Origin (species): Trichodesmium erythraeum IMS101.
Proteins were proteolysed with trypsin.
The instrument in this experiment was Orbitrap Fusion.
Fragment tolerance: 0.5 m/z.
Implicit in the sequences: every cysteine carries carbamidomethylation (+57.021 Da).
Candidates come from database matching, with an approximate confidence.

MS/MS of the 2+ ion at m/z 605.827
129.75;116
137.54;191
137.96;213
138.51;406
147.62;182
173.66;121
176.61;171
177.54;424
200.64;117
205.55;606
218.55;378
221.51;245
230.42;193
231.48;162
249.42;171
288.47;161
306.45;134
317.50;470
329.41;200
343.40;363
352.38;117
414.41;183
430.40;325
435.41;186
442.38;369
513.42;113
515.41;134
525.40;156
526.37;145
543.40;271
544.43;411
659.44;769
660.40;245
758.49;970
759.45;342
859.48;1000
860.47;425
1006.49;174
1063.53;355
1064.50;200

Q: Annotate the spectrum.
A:
ion	m/z
y3 +VAK	317.50
y4 +I	430.40
y5 +N	544.43
y6 +D	659.44
y7 +V	758.49
y8 +T	859.48
y9 +F	1006.49
y10 +G	1063.53
b3 +FGF	352.38
b4-H2O	435.41
y6 isotope	660.40
y7 isotope	759.45
y8 isotope	860.47

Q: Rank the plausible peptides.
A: FGFTVDNIVAK
Chance of being right: 0.99

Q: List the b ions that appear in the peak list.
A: b3.